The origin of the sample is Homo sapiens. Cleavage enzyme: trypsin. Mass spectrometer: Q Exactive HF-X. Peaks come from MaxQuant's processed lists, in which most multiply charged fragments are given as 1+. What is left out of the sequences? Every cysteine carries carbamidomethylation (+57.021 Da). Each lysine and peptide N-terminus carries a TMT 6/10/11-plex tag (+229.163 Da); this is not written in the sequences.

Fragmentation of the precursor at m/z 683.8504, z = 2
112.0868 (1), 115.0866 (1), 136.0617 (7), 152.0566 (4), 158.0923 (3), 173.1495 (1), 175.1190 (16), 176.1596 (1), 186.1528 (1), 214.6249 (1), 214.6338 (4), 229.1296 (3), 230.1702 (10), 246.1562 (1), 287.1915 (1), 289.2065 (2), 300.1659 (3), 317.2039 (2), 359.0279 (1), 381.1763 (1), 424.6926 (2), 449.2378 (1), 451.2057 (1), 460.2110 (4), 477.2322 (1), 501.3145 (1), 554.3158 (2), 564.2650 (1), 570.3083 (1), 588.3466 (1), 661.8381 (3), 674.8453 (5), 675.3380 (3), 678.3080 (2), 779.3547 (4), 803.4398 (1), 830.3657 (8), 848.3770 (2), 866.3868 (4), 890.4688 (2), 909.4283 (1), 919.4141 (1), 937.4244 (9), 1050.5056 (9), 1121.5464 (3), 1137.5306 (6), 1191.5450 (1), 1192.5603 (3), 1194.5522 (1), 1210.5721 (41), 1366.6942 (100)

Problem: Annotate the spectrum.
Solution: 175.1190 y1 +R; 246.1562 y2 +A; 501.3145 y5 +ALA; 588.3466 y6 +S; 803.4398 y8 +NT; 890.4688 y9 +S; 317.2039 b1 +S; 477.2322 b2 +C; 564.2650 b3 +S; 678.3080 b4 +N; 779.3547 b5 +T; 866.3868 b6 +S; 937.4244 b7 +A; 1050.5056 b8 +L; 1121.5464 b9 +A; 158.0923 y1-NH3; 229.1296 y2-NH3; 300.1659 y3-NH3; 848.3770 b6-H2O; 919.4141 b7-H2O; 289.2065 a1; 449.2378 a2; 909.4283 a7; 674.8453 p-H2O++; 675.3380 p-NH3++; 1366.6942 p; 112.0868 Imm-R-NH3; 230.1702 intact tag

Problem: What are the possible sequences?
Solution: SCSNTSALAAR (99%)

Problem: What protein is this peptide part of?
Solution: Lysine-specific demethylase 6A (KDM6A, O15550), residues 383 to 393.